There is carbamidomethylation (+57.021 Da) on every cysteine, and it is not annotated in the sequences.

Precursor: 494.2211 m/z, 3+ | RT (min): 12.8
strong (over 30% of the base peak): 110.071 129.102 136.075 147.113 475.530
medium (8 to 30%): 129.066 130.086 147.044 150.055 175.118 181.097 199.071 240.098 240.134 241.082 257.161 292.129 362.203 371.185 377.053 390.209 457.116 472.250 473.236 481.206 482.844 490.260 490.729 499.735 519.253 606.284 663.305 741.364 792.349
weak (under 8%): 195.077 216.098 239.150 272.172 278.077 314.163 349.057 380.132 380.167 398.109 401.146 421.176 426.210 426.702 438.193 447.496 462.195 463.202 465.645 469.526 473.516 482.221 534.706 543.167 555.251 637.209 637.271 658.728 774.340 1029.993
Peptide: KESQESEGSESQR, 0.90
PTMs: none; Calculated monoisotopic mass: 1479.6437 Da; Mass error: -1.5 ppm; Share of listed intensity explained: 13%; Bonds covered: 7 of 12; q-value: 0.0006; Precursor neutral mass: 1479.641 Da; Termini: one end was not made by the enzyme; Order not shown by the fragments: K1-Q4, E5-S6, S11-Q12
Ion assignments: y1 = 175.118 | b2-H2O = 240.134 | y3 = 390.209 | b8 2+ = 438.193 | b4 = 473.236 | y4 = 519.253 | y5 = 606.284 | y6 = 663.305 | y7-H2O = 774.340 | y7 = 792.349

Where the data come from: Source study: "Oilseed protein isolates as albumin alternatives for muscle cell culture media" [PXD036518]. Experimental condition: organism: Glycine max; material: soybean protein isolate; extract: alkaline extraction, acid precipitation, soluble at pH 7.2, ultrafiltration 3 kDa. Proteins were digested with trypsin. Acquisition: HCD on Orbitrap Exploris 480.